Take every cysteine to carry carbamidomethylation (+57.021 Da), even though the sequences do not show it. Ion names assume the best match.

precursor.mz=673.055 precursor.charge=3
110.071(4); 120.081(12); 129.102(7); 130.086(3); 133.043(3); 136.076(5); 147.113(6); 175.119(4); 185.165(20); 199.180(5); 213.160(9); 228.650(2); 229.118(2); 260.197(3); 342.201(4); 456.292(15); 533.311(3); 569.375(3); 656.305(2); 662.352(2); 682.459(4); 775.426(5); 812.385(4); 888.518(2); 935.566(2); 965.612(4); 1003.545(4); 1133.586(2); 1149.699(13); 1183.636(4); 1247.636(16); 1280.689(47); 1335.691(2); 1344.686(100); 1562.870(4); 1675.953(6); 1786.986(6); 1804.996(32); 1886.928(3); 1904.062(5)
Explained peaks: y1 (175.119), y4 (456.292), y4 2+ (228.650), y5 (569.375), y6 (682.459), y9 (965.612), y11 (1149.699), y14 (1562.870), y15 (1675.953), y16 (1804.996), y17 (1904.062), b2 (213.160), b3 (342.201), b12 (1335.691), y16-H2O (1786.986), a2 (185.165), imm. H (110.071)
Candidates:
- LVELLM[Dioxidation]HPSPSVLIPALR, 0.85
- none of these, 0.15
Mods: dioxidation on M6 | Molecular formula: C92H157N23O25S | Theoretical neutral mass: 2016.1442 Da | Bond coverage: 10 of 17 | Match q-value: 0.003 | Order taken from the database: L5-H7, P8-S9, P10-V12, P15-L17

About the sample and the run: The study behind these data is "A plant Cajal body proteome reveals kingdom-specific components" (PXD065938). Species sampled: Nicotiana benthamiana. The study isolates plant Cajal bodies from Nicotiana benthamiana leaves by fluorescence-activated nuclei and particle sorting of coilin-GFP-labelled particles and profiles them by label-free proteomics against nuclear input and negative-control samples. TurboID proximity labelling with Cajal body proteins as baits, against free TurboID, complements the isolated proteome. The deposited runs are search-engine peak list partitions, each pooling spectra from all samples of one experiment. Conditions of this sample: material: leaf nuclear fractions and isolated Cajal bodies; extract: fluorescence-activated sorted nuclei and particles, crosslink reversed; method: label-free, Orbitrap Exploris 480, top20 HCD; pooled peak list. Proteins were digested with trypsin. Multiply charged fragments may be listed at their singly charged m/z, since the data were charge-deconvoluted.